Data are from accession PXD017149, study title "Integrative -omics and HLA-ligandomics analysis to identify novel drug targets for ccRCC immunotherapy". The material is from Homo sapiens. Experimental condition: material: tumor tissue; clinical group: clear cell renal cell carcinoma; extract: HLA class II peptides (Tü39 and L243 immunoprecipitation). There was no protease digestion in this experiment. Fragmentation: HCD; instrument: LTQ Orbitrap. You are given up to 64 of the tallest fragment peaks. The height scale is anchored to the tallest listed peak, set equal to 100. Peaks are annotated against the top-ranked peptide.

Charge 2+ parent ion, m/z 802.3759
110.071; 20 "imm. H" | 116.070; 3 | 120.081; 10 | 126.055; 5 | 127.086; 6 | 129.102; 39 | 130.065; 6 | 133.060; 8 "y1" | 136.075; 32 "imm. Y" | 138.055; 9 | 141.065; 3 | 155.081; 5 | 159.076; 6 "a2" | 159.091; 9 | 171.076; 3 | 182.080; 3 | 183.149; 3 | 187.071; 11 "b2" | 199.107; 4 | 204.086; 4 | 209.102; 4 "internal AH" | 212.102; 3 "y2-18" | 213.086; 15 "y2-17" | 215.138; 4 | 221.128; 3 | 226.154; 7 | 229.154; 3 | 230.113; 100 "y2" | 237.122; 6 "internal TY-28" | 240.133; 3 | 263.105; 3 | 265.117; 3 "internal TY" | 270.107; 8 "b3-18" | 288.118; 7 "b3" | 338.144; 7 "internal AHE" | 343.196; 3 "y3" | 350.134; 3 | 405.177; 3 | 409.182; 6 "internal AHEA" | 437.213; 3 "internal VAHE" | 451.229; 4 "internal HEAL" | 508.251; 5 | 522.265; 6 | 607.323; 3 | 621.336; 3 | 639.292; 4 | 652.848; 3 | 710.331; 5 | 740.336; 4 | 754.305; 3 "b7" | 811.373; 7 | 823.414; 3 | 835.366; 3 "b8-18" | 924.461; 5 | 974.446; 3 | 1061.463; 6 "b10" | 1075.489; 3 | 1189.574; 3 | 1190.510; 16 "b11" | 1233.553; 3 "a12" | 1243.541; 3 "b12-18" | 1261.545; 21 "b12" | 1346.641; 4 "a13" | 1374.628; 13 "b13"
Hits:
- GETYTCVVAHEALPN (prob. 99%)
Formula: C69H106N18O24S
Precursor error: +1.5 ppm
Protein match: Immunoglobulin heavy constant mu (IGHM, P01871)
Position in protein: 408-422
Species: Homo sapiens
Measured neutral mass: 1602.737 Da